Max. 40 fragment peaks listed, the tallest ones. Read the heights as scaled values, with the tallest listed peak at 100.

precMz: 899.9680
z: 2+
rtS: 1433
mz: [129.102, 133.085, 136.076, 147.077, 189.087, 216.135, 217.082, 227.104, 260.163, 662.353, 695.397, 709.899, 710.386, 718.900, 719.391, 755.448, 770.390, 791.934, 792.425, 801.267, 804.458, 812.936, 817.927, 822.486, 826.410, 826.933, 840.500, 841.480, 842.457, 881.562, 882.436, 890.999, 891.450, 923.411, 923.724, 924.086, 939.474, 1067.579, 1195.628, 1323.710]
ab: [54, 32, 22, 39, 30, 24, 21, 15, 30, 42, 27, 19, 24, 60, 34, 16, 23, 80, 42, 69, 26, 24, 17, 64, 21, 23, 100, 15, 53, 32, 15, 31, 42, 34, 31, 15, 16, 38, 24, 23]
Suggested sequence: DTPENLRLKQQSELQ - secure
PTMs: none | Theoretical neutral mass: 1797.9221 Da | Error: -0.4 ppm | Cleavages seen: 9 of 14 | From protein: LIM and SH3 domain protein 1 (LASP1, Q14847) | Location: 67-81 | Measured neutral mass: 1797.921 Da | Order not shown by the fragments: P3-R7, S12-E13
Peak annotations: {"147.08": "y1", "260.16": "y2", "791.93": "y13++", "842.46": "y14++", "217.08": "b2", "826.41": "b7", "939.47": "b8", "1067.58": "b9", "1195.63": "b10", "1323.71": "b11", "662.35": "b11++", "770.39": "b13++", "826.93": "b14++", "817.93": "b14-H2O++", "189.09": "a2", "891.45": "precursor-NH3++", "792.43": "y13++ isotope"}

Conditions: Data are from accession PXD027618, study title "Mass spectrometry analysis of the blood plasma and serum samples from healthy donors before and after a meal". The biological source of the sample is Homo sapiens. Recorded for this sample: material: blood serum; clinical group: healthy; extract: endogenous peptides (below 10 kDa ultrafiltrate, C18 desalted). Prep note: protease digestion skipped. MS instrument: Q Exactive HF.